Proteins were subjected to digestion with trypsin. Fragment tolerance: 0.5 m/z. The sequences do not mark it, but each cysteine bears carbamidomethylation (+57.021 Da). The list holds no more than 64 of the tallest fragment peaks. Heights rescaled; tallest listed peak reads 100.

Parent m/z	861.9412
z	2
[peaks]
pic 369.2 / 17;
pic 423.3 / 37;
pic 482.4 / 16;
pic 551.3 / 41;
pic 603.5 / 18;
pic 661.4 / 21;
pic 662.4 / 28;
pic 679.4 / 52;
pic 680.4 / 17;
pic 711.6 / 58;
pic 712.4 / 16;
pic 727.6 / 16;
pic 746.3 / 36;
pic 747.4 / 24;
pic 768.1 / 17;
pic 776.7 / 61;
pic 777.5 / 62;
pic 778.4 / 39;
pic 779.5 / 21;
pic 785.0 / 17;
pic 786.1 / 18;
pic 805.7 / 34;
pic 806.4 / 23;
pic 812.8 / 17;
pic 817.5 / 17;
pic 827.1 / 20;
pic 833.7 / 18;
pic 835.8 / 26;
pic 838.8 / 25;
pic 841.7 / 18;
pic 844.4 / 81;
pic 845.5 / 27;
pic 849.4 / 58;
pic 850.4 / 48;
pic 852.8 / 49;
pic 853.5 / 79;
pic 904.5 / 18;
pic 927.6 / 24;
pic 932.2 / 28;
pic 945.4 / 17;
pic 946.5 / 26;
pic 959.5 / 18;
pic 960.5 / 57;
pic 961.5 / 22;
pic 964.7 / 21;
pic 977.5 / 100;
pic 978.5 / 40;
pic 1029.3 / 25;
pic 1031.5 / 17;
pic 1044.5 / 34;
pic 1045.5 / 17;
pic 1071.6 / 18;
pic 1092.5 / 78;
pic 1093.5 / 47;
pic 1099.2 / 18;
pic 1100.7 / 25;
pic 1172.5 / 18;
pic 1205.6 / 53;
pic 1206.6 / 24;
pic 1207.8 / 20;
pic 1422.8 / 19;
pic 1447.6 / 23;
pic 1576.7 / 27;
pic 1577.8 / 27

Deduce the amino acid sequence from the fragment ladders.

The 2+ precursor ion, m/z 861.9412, has neutral mass 1721.868 Da.

Start at 19.018 (water plus a proton) and follow the y series from the C-terminus:
y? 423.3: +404.3 = an unassigned stretch
y? 551.3: +128.0 = K/Q
y? 679.4: +128.1 = K/Q
y? 778.4: +99.0 = V
y? 849.4: +71.0 = A
y? 977.5: +128.1 = K/Q
y? 1092.5: +115.0 = D
y? 1205.6: +113.1 = L/I
Last y -> MH+ (whole peptide): 517.3 = an unassigned stretch

b ions in order from the N-terminus, measured from a proton (1.007):
b? 746.3: +745.3 = an unassigned stretch
b? 945.4: +199.1 = a gap consistent with A + K/Q
b? 1044.5: +99.1 = V
b? 1172.5: +128.0 = K/Q
b? 1447.6: +275.1 = a gap consistent with C(+57.02) + D, or F + K/Q, or K/Q + M(+15.99)
b? 1576.7: +129.1 = E
(MH+ - H2O) less the final b ion: 128.2 = K/Q

Across the two ladders, b 1447.6 to the complement of y 423.3: 147.0 = F

Combined: [517.3]LD(K/Q)AV(K/Q)(K/Q)FE(K/Q). These steps give only the mass of each gap. I and L are not distinguished.

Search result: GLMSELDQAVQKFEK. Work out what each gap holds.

GLMSE weighs 517.221, for the gap of 517.3.
The peptide's calculated mass is 1721.866 Da.

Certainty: high
Assignments:
423.3  y3
551.3  y4
679.4  y5
778.4  y6
849.4  y7
977.5  y8
1092.5  y9
1205.6  y10
603.5  y10²⁺
711.6  y12²⁺
833.7  y14²⁺
746.3  b7
945.4  b9
1044.5  b10
1172.5  b11
1447.6  b13
1576.7  b14
661.4  y5-H2O
662.4  y5-NH3
959.5  y8-H2O
852.8  precursor-H2O²⁺
680.4  y5 M+1
779.5  y6 M+1
978.5  y8 M+1
1045.5  b10 M+1
1093.5  y9 M+1
1206.6  y10 M+1
1577.8  b14 M+1